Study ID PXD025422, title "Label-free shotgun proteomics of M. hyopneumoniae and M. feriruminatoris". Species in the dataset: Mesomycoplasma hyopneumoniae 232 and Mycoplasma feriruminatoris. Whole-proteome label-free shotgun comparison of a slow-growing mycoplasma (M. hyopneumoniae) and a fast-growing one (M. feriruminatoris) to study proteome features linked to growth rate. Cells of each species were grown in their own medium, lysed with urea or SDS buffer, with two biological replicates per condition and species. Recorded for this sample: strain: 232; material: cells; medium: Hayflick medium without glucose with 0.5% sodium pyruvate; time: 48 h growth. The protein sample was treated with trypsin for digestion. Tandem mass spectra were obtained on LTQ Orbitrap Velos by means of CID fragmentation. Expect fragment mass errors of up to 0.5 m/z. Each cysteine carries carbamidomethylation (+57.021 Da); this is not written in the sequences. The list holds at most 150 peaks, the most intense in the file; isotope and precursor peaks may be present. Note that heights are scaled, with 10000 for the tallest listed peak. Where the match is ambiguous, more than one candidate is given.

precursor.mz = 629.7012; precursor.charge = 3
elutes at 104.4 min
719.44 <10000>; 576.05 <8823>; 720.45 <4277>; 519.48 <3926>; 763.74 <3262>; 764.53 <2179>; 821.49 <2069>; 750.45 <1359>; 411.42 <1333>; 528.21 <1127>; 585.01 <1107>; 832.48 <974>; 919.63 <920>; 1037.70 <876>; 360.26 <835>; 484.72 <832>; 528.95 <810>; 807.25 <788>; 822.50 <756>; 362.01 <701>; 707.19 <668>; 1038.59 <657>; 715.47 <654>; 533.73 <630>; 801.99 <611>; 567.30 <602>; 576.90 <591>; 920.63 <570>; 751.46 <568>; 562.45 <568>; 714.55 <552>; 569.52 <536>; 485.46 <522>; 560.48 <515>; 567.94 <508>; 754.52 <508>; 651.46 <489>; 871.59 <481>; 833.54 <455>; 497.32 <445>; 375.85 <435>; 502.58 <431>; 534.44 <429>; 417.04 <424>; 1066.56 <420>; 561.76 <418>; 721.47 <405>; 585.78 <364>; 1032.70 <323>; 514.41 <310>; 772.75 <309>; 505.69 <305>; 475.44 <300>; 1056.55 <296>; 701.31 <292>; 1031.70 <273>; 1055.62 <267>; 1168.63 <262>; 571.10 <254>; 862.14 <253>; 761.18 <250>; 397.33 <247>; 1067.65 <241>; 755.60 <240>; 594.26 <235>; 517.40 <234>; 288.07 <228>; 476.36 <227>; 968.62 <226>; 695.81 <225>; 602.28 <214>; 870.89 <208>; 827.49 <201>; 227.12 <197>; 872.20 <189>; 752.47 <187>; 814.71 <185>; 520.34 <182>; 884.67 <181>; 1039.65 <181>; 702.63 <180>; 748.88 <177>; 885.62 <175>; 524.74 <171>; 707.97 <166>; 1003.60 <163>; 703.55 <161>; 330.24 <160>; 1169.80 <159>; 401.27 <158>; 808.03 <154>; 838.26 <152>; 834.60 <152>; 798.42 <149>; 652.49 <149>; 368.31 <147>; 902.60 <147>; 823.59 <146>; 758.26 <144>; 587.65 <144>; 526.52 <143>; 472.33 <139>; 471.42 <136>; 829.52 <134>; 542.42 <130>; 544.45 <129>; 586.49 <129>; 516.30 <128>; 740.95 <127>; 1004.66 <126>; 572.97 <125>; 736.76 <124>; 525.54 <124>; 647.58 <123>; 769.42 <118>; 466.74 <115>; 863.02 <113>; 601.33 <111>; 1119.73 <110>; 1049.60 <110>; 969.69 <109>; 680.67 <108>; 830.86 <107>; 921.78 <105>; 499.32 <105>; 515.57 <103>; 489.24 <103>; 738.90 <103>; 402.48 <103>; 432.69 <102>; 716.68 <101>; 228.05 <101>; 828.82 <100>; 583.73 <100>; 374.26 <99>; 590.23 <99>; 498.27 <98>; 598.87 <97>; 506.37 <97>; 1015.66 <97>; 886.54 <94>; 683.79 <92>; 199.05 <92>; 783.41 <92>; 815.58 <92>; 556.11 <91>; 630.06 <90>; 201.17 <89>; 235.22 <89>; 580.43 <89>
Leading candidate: RLNLPGVAFSLPFLSQK - firm, 99%
Monoisotopic mass: 1886.0778 Da | Precursor error: +2.1 ppm | Explained intensity: 59% | Bonds covered: 8 of 16 | Species: Mesomycoplasma hyopneumoniae | Order taken from the database: R1-L4, P5-G6, P12-L14, S15-K17
Fragment matches:
* 719.44 = y6
* 360.26 = y6(2+)
* 832.48 = y7
* 919.63 = y8
* 1066.56 = y9
* 497.32 = b4
* 651.46 = b6
* 750.45 = b7
* 821.49 = b8
* 411.42 = b8(2+)
* 968.62 = b9
* 484.72 = b9(2+)
* 1055.62 = b10
* 528.21 = b10(2+)
* 1168.63 = b11
* 585.01 = b11(2+)
* 763.74 = b14(2+)
* 519.48 = b10-H2O(2+)
* 576.05 = b11-H2O(2+)
* 498.27 = b4+i
* 652.49 = b6+i
* 720.45 = y6+i
* 751.46 = b7+i
* 822.50 = b8+i
* 833.54 = y7+i
* 920.63 = y8+i
* 969.69 = b9+i
* 1067.65 = y9+i
* 1169.80 = b11+i